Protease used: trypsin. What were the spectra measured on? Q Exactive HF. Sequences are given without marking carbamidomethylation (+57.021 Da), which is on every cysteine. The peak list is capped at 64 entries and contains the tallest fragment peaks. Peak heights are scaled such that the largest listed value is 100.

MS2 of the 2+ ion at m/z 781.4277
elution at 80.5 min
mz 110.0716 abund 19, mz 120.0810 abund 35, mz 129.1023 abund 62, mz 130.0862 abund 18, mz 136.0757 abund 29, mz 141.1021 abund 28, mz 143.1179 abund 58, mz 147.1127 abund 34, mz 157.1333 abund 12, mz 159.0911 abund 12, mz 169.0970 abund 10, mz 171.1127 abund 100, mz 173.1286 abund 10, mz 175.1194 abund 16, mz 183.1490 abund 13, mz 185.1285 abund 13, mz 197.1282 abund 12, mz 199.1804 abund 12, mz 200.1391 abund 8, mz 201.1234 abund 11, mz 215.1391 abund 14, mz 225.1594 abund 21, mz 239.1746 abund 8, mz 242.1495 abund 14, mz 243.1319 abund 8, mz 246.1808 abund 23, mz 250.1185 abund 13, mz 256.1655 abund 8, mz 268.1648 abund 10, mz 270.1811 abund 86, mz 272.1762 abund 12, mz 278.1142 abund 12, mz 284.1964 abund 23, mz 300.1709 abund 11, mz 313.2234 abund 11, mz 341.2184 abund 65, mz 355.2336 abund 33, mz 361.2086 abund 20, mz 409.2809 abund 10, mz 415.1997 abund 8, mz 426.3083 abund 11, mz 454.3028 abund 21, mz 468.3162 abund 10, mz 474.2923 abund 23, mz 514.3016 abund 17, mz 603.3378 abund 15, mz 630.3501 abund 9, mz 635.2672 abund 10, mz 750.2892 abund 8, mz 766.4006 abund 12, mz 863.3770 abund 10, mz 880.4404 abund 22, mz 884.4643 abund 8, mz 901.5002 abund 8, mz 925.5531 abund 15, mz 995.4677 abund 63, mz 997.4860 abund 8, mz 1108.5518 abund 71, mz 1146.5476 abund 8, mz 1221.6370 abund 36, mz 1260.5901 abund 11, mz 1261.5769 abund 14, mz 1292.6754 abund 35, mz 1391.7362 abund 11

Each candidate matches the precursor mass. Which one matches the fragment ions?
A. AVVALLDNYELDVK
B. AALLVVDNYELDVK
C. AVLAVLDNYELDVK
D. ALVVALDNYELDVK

Best fit: A

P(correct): 0.99
Ions assigned:
  129.1023 y1-H2O
  130.0862 y1-NH3
  136.0757 imm(Y)
  143.1179 a2
  147.1127 y1
  157.1333 AL-CO internal
  171.1127 b2
  185.1285 AL internal
  215.1391 EL-CO internal
  243.1319 EL internal
  246.1808 y2
  250.1185 NY-CO internal
  270.1811 b3
  278.1142 NY internal
  284.1964 VAL internal
  313.2234 a4
  341.2184 b4
  361.2086 y3
  426.3083 a5
  454.3028 b5
  474.2923 y4
  603.3378 y5
  766.4006 y6
  880.4404 y7
  995.4677 y8
  1108.5518 y9
  1221.6370 y10
  1292.6754 y11
  1391.7362 y12